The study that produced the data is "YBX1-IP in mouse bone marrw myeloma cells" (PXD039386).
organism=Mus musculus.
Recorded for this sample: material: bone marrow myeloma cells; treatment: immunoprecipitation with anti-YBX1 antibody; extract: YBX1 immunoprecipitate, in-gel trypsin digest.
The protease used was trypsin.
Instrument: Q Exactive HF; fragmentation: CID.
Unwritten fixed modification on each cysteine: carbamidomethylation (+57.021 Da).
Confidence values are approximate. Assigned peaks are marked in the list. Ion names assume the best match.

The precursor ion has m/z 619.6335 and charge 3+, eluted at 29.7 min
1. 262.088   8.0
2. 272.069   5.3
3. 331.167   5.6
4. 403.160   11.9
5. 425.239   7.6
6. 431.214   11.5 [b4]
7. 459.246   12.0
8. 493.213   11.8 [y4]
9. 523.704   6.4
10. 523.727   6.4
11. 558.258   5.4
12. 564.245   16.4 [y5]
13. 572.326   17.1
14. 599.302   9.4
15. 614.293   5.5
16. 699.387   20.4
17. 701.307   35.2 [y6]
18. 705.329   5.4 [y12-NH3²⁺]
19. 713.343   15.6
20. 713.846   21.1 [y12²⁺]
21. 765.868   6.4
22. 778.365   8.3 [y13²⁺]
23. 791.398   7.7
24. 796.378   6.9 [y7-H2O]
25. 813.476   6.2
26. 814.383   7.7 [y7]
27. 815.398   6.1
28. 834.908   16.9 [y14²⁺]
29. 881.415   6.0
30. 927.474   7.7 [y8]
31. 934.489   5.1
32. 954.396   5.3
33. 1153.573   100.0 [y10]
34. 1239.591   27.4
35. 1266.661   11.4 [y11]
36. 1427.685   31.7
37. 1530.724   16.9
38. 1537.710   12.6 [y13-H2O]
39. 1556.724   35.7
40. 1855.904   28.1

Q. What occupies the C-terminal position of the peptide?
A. Lysine (K).

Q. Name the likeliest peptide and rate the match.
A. TSIECLPELIHACEGK, confident

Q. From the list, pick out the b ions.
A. b4.

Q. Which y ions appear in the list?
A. y4, y5, y6, y7, y8, y10, y11, y12, y13 and y14.